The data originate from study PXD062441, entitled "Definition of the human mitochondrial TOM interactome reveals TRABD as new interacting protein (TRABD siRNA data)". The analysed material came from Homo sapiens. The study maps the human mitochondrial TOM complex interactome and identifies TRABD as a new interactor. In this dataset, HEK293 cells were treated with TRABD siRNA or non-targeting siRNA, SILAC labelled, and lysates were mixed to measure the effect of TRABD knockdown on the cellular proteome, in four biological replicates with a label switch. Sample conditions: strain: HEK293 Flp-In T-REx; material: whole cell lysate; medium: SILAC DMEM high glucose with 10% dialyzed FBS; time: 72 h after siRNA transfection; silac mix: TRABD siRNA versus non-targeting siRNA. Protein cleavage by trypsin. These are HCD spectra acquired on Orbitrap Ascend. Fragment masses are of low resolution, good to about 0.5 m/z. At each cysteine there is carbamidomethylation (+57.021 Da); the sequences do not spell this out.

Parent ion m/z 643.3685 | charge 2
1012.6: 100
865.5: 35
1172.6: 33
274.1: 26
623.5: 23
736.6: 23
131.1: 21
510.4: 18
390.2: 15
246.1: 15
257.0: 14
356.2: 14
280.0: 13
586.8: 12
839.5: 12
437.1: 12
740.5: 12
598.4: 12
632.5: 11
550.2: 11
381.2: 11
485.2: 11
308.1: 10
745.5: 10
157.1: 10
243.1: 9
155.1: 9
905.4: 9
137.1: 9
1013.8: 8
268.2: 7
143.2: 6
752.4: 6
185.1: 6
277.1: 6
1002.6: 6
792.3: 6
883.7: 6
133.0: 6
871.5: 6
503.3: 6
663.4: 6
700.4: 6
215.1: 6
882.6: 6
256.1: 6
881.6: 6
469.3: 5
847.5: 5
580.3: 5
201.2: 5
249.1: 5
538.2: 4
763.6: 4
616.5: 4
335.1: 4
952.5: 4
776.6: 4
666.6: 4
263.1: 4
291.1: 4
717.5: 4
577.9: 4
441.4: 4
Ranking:
1. ICFELLELLK(+8) | firm, 99%
Precursor error: -1.4 ppm
Share of listed intensity explained: 54%
Bonds covered: 9 of 9
Protein match: Splicing factor 3B subunit 1 (SF3B1, O75533)
Protein positions: 1058-1067
Protein's organism: Homo sapiens
Residues whose order the peaks leave open: none
Labelled peaks:
1012.6: 100 y8
865.5: 35 y7
1172.6: 33 y9
274.1: 26 b2
623.5: 23 y5
736.6: 23 y6
131.1: 21 ?
510.4: 18 y4
390.2: 15 ?
246.1: 15 a2
257.0: 14 b2-NH3
356.2: 14 ?
280.0: 13 ?
586.8: 12 y9++
839.5: 12 ?
437.1: 12 ?
740.5: 12 ?
598.4: 12 ?
632.5: 11 ?
550.2: 11 b4
381.2: 11 y3
485.2: 11 ?
308.1: 10 ?
745.5: 10 ?
157.1: 10 ?
243.1: 9 ?
155.1: 9 y1
905.4: 9 b7
137.1: 9 y1-H2O
1013.8: 8 y8 iso1
268.2: 7 y2
143.2: 6 ?
752.4: 6 ?
185.1: 6 ?
277.1: 6 ?
1002.6: 6 ?
792.3: 6 ?
883.7: 6 ?
133.0: 6 ?
871.5: 6 ?
503.3: 6 ?
663.4: 6 b5
700.4: 6 ?
215.1: 6 ?
882.6: 6 ?
256.1: 6 b2-H2O
881.6: 6 ?
469.3: 5 ?
847.5: 5 y7-H2O
580.3: 5 ?
201.2: 5 ?
249.1: 5 ?
538.2: 4 ?
763.6: 4 ?
616.5: 4 ?
335.1: 4 ?
952.5: 4 ?
776.6: 4 ?
666.6: 4 ?
263.1: 4 ?
291.1: 4 ?
717.5: 4 ?
577.9: 4 ?
441.4: 4 ?